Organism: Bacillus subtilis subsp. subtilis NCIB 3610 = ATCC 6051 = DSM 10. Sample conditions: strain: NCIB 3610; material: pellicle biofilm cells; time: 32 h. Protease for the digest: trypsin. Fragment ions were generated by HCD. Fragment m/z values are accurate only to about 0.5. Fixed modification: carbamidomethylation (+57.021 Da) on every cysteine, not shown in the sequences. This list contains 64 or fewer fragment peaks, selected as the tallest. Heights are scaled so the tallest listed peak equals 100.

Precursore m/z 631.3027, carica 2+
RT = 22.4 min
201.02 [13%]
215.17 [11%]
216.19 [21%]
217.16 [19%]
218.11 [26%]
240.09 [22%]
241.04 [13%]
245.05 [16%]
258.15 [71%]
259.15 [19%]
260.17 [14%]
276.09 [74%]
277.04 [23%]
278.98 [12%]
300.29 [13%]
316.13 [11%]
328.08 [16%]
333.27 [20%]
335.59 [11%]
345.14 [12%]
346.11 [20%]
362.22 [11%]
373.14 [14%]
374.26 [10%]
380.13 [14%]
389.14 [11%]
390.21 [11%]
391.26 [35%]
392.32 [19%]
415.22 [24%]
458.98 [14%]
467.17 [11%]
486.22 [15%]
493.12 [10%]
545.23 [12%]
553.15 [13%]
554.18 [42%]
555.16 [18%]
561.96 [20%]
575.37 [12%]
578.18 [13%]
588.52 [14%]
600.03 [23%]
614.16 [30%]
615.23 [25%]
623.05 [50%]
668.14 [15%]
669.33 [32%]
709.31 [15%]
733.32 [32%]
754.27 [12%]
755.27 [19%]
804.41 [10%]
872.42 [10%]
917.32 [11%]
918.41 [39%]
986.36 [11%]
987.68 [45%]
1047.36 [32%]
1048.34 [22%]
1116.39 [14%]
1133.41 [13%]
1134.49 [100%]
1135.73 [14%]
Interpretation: KSEYSLYDEK 0.99
Modifications: none; Formula: C56H84N12O21; Calculated monoisotopic mass: 1260.5874 Da; Precursor mass error: +2.7 ppm; Matched intensity: 26%; Protein's organism: Bacillus subtilis; Order taken from the database: S5-L6, E9-K10
Fragment ions:
y2 276.09
y3 391.26
y4 554.18
y6 754.27
y7 917.32
y9 1133.41
b2 216.19
b3 345.14
b8 986.36
y2-18 258.15
y3-18 373.14
b3-17 328.08
b5-17 578.18
y4 isotope 555.16